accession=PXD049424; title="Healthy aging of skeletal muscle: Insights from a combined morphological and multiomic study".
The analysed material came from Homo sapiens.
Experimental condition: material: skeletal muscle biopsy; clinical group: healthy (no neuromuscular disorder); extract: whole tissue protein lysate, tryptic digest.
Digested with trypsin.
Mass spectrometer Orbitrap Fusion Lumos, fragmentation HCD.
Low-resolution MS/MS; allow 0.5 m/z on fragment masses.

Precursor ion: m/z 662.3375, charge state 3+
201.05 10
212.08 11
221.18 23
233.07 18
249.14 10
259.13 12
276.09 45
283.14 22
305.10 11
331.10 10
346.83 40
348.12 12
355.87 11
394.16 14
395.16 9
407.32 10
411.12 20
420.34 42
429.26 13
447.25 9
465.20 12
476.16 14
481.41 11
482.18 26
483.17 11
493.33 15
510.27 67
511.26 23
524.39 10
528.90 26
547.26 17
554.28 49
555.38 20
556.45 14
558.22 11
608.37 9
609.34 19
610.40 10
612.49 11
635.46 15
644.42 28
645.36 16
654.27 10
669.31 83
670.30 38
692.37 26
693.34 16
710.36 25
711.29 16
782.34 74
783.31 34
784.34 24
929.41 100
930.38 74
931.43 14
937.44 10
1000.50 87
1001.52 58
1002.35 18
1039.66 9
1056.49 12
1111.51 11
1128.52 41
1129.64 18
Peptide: PNAAGVVTFQAFIDFMTR
Estimated probability: 0.99
Alternative assignments: none close
Bonds covered: 14 of 17
Protein: Alpha-actinin-3 (ACTN3, Q08043)
Residues: 810-827
Protein's organism: Homo sapiens
Cleavage: one end was not made by the enzyme
Stretches of unproven order: P1-N2, A4-G5, T17-R18
Labelled peaks:
y2 276.09
y3 407.32
y4 554.28
y5 669.31
y6 782.34
y7 929.41
y7^2 465.20
y8 1000.50
y9 1128.52
b2 212.08
b3 283.14
b5 411.12
b6 510.27
b7 609.34
b8 710.36
b9^2 429.26
b10^2 493.33
b11 1056.49
b11^2 528.90
y2-NH3 259.13
y9-NH3 1111.51
b5-NH3 394.16
b8-H2O 692.37
b9-H2O^2 420.34
b6 iso1 511.26
y4 iso1 555.38
b7 iso1 610.40
y5 iso1 670.30
y6 iso1 783.31
y7 iso1 930.38
y8 iso1 1001.52
y9 iso1 1129.64